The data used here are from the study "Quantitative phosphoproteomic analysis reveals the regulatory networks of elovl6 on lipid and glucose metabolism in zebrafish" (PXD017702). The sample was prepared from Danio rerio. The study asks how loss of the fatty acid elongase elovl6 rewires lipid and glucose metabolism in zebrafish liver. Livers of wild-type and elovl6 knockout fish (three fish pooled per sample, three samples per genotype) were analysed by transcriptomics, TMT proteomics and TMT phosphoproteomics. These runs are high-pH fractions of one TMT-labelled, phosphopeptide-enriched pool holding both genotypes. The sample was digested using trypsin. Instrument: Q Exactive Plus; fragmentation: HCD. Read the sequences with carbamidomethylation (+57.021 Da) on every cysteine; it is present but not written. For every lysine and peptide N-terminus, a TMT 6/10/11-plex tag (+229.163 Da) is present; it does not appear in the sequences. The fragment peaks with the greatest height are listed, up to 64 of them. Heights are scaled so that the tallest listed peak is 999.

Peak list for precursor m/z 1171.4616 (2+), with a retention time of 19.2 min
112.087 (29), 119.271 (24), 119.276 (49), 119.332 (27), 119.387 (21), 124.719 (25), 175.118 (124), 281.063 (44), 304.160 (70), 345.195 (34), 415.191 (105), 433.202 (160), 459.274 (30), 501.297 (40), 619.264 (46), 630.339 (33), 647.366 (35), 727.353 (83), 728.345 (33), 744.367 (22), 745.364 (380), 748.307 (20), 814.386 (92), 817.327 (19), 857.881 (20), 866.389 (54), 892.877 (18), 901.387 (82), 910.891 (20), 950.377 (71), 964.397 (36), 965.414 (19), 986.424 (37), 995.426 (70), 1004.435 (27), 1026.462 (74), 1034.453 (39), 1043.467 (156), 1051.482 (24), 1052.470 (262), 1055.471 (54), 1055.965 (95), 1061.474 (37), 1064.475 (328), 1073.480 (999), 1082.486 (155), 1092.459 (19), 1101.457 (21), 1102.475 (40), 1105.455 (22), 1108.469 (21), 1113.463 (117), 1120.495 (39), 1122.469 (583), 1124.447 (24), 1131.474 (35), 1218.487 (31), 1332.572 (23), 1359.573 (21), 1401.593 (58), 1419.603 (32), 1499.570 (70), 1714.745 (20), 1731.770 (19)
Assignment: DREDS(ph)PDRFS(ph)EADEER
Confidence: 0.99
PTMs: phosphorylation on S5 and phosphorylation on S10
Chemical formula: C85[13C]4H139N26[15N]O43P2
Explained intensity: 40%
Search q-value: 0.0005
From protein: Clathrin interactor 1a (clint1a, Q6DRL7)
Neutral mass: 2340.909 Da
Stretches of unproven order: S5-D7, R8-S10, A12-D13
Peaks accounted for:
112.087 29 imm(R-NH3)
119.271 24 unknown
119.276 49 unknown
119.332 27 unknown
119.387 21 unknown
124.719 25 unknown
175.118 124 y(1)
281.063 44 unknown
304.160 70 y(2)
345.195 34 b(1)
415.191 105 y(3)-H2O
433.202 160 y(3)
459.274 30 unknown
501.297 40 b(2)
619.264 46 y(5)
630.339 33 b(3)
647.366 35 unknown
727.353 83 b(4)-H2O
728.345 33 b(4)-NH3
744.367 22 unknown
745.364 380 b(4)
748.307 20 y(6)
814.386 92 b(5)-H3PO4
817.327 19 y(7)-H3PO4
857.881 20 unknown
866.389 54 unknown
892.877 18 unknown
901.387 82 unknown
910.891 20 unknown
950.377 71 y(15)-H3PO4²⁺
964.397 36 y(8)-H3PO4
965.414 19 unknown
986.424 37 unknown
995.426 70 unknown
1004.435 27 unknown
1026.462 74 b(7)-H3PO4
1034.453 39 unknown
1043.467 156 unknown
1051.482 24 unknown
1052.470 262 unknown
1055.471 54 unknown
1055.965 95 unknown
1061.474 37 unknown
1064.475 328 unknown
1073.480 999 unknown
1082.486 155 unknown
1092.459 19 unknown
1101.457 21 unknown
1102.475 40 unknown
1105.455 22 unknown
1108.469 21 unknown
1113.463 117 unknown
1120.495 39 y(9)-H3PO4
1122.469 583 prec-H3PO4²⁺
1124.447 24 b(7)
1131.474 35 unknown
1218.487 31 unknown
1332.572 23 y(11)-H3PO4
1359.573 21 unknown
1401.593 58 unknown
1419.603 32 unknown
1499.570 70 y(12)-H3PO4
1714.745 20 unknown
1731.770 19 unknown